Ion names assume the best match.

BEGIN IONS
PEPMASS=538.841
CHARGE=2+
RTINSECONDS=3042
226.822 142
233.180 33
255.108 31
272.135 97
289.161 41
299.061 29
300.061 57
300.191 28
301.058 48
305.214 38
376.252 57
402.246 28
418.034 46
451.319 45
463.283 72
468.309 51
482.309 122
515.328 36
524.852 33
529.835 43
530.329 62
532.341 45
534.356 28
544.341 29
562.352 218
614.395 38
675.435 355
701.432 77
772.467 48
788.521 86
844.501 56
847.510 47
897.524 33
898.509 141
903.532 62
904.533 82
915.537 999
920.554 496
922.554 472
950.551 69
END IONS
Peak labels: 289.161 y2, 402.246 y3, 515.328 y4, 614.395 y5, 701.432 y6, 376.252 b1, 463.283 b2, 562.352 b3, 675.435 b4, 788.521 b5, 272.135 y2-NH3, 544.341 b3-H2O, 534.356 a3, 529.835 precursor-H2O^2, 530.329 precursor-NH3^2, 300.191 internal SVI, 305.214 tag ion
Proposed sequence: [TMTpro]-ASVILNR
Assignment confidence: fairly high
Other contenders: [TMTpro]-ASVLINR [very low]
Theoretical neutral mass: 1075.6674 Da
Neutral mass: 1075.667 Da

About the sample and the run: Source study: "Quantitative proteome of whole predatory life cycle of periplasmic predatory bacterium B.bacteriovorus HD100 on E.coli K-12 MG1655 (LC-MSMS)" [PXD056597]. Organism of origin: Bdellovibrio bacteriovorus HD100. Proteins were digested with trypsin. What were the spectra measured on? Orbitrap Fusion Lumos.